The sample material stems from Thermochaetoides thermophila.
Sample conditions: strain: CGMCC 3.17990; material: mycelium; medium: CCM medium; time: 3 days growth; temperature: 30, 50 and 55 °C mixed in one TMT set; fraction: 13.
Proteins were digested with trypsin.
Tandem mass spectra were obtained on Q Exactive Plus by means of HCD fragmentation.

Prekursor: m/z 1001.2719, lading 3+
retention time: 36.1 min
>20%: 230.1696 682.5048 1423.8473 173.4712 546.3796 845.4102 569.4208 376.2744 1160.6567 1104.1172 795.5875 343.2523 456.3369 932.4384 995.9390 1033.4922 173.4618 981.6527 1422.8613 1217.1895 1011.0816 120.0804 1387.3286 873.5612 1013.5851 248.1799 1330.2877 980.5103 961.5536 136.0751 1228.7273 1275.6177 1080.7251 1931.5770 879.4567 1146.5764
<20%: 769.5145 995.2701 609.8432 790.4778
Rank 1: (tmt)-ILLLLGEVGGVEE(cam)YK(tmt)VIDAVK(tmt) [low, 55%]; alternatively (tmt)-ILLLLGEVGGVE(cam)EYK(tmt)VIDAVK(tmt) [very low, 15%]
The fragments leave the site open.
Annotation under the best match: 136.0751 [imm Y], 230.1696 [whole tag], 343.2523 [b1], 376.2744 [y1], 456.3369 [b2], 546.3796 [y3], 569.4208 [b3], 682.5048 [b4], 790.4778 [y9^2+], 795.5875 [b5], 873.5612 [y6], 961.5536 [y13^2+], 981.6527 [b7], 995.2701 [prec-H2O^3+], 1011.0816 [y14^2+], 1080.7251 [b8], 1104.1172 [y16^2+], 1160.6567 [y17^2+], 1217.1895 [y18^2+], 1228.7273 [b18^2+], 1330.2877 [y20^2+], 1422.8613 [b12]